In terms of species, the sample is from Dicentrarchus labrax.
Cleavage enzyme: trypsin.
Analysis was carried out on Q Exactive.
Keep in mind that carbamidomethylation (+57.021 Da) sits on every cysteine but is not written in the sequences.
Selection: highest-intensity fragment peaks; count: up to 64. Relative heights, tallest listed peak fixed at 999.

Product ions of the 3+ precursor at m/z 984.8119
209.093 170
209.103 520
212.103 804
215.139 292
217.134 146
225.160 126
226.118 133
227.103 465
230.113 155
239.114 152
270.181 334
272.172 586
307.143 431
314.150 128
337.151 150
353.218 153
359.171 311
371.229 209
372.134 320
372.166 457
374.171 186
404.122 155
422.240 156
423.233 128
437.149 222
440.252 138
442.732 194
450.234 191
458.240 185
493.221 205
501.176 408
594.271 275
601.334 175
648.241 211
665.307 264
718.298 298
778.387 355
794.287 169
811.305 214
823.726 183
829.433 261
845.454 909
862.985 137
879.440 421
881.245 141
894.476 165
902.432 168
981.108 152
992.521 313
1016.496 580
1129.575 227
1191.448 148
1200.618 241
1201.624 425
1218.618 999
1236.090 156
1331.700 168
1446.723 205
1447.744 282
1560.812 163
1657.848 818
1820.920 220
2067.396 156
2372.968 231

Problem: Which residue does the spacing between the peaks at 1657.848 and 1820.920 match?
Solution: For a gap of 163.072, the match is tyrosine (Y), with residue mass 163.063.

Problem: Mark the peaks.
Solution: y2 +CK 307.14; y3 +W 493.22; y4 +T 594.27; y5 +A 665.31; y6 +L 778.39; y7 +T 879.44; y8 +H 1016.50; y9 +I 1129.58; y10 +A 1200.62; y13 +NFV 1560.81; y14 +P 1657.85; y14 2+ 829.43; y15 +Y 1820.92; b3 +GVL 270.18; b4 +T 371.23; b4-H2O 353.22; int. PNF 359.17; int. PNC 372.13; int. NCE 404.12; int. AIHT 423.23; int. CEF 437.15; int. PNFV 458.24; int. PNCE 501.18; int. PNCEF 648.24; int. PNCEFY 811.31

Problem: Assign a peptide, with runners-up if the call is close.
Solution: GVLTNPNCEFYPNFVAIHTLATWCK (almost certain, 99%)

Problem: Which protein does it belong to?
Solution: protein O-GlcNAcase (ogal, A0A8C4NZR4), residues 267 to 291.

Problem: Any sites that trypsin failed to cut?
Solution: It has none.

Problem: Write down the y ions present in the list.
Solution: y2, y3, y4, y5, y6, y7, y8, y9, y10, y13, y14 and y15.